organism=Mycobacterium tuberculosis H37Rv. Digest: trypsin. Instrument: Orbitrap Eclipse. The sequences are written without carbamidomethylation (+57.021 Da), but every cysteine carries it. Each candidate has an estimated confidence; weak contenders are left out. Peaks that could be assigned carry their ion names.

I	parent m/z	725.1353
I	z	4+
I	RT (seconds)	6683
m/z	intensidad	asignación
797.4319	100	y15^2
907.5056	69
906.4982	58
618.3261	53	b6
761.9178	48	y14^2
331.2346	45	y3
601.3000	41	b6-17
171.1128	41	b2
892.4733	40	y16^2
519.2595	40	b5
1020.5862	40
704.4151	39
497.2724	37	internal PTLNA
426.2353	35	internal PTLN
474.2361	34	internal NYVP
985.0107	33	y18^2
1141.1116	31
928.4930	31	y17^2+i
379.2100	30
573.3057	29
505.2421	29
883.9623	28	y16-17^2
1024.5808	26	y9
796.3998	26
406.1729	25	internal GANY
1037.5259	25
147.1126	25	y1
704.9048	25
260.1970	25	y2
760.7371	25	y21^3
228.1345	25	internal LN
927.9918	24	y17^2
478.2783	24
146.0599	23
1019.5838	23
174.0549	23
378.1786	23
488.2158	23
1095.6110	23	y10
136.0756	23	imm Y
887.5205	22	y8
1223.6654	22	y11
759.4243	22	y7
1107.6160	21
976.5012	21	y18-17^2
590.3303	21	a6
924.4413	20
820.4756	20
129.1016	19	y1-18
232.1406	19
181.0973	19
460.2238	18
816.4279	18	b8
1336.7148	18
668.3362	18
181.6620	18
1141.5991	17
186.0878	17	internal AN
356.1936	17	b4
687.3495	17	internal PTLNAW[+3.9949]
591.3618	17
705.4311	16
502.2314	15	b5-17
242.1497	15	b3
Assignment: IGANYVPTLNAW[+3.9949]ADALQAHKDEAIALK
Est. probability: 90%
Modified residues: oxidation to kynurenine on W12
Formula: C130H205N35O40
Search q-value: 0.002
Source protein: Cyclopropane mycolic acid synthase 2 (cmaA2, P9WPB5)
Protein positions: 243-269
Protein's organism: Mycobacterium tuberculosis
Order not fixed by the main ion series: I1-G2, P7-T8, D14-L16, D21-I24